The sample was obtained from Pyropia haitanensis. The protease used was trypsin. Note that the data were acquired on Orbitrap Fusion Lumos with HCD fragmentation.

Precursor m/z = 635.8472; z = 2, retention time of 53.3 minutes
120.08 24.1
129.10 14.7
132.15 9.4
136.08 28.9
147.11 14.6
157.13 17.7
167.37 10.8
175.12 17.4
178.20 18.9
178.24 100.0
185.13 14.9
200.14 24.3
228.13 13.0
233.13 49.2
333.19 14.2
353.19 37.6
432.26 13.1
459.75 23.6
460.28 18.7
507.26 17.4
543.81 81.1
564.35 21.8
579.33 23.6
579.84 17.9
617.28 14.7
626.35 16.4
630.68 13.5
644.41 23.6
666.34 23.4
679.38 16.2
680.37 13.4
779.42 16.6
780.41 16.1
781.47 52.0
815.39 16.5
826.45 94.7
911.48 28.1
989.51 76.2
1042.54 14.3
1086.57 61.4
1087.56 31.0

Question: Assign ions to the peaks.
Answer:
ion	m/z
y1	175.12
y4	564.35
y5	679.38
y6	826.45
y7	989.51
y8	1086.57
b2	185.13
a2	157.13
imm(F)	120.08
imm(Y)	136.08

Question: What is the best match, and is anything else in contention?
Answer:
  IAPYFDYIIR	high, 99%

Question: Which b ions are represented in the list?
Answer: b2.

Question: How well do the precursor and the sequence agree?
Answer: Calculated m/z: 635.8452; error: +3.2 ppm.

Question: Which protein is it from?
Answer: Allophycocyanin gamma subunit (apcD, M9PRP6), residues 149 to 158.